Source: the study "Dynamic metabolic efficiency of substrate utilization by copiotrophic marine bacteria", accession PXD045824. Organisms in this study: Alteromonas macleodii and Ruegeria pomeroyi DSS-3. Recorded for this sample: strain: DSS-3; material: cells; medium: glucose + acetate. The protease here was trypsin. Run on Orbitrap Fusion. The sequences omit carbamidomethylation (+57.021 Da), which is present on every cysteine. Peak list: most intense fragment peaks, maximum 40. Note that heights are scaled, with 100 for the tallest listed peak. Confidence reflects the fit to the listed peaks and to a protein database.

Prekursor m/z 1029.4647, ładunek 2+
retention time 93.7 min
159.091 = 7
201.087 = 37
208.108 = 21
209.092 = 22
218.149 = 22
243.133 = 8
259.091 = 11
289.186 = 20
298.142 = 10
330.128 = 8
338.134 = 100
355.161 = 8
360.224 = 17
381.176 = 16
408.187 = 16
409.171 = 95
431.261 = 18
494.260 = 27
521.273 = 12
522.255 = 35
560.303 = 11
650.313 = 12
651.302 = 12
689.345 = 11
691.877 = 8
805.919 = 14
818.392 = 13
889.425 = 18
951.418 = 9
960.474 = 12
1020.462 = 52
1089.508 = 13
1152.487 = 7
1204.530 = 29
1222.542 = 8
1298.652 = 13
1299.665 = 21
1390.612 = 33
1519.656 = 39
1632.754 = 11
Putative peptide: QPEAIEWDEAAEEEAAAAK [0.99]
Mods: none
Formula: C88H132N22O35
Error: -3.7 ppm
Intensity explained: 86%
Bond coverage: 13 of 18
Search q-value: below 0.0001
Taxon: Ruegeria pomeroyi
Observed mass: 2056.915 Da
Ions assigned: imm(W) = 159.09 | internal EA = 201.09 | b2-H2O = 208.11 | b2-NH3 = 209.09 | y2 = 218.15 | internal IE = 243.13 | internal EE = 259.09 | y3 = 289.19 | internal PEA = 298.14 | internal AEE = 330.13 | b3-NH3 = 338.13 | b3 = 355.16 | y4 = 360.22 | b4-H2O = 408.19 | b4-NH3 = 409.17 | y5 = 431.26 | b5-H2O = 521.27 | b5-NH3 = 522.26 | y6 = 560.30 | b6-H2O = 650.31 | b6-NH3 = 651.30 | y7 = 689.35 | y8 = 818.39 | y9 = 889.43 | b8-H2O = 951.42 | prec-H2O++ = 1020.46 | y11 = 1089.51 | b10-NH3 = 1152.49 | y12 = 1204.53 | b11-H2O = 1222.54 | y13 = 1390.61 | y14 = 1519.66